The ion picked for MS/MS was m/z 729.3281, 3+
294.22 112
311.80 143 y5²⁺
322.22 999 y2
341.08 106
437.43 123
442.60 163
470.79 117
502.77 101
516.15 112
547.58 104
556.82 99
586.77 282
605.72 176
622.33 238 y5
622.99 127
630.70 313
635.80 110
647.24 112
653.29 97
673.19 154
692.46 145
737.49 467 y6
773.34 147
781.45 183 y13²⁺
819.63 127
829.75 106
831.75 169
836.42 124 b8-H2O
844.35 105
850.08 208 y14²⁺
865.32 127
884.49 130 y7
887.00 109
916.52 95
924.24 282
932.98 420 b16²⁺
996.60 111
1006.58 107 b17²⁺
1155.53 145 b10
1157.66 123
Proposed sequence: EVVC[Carbamidomethyl]HASAWDFFN[Deamidated]GKDFR
Certainty: 98%
Alternative assignments: none
Calculated monoisotopic mass: 2184.9687 Da | Precursor error: -2.9 ppm | Intensity explained: 44% | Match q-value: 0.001 | Order not fixed by the main ion series: E1-C4, A6-D10, G14-D16

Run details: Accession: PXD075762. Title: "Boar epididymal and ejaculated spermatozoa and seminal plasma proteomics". Species of origin: Sus scrofa domesticus. Conditions of this sample: strain: Pietrain; material: epididymal spermatozoa; health: mature fertile; fraction: gel band 14; extract: SDS extraction, SDS-PAGE in-gel tryptic digest. Proteolysis: trypsin. MS instrument: LTQ Orbitrap Velos | fragmentation: CID. Fragments were measured at unit resolution, so match them within 0.5 m/z.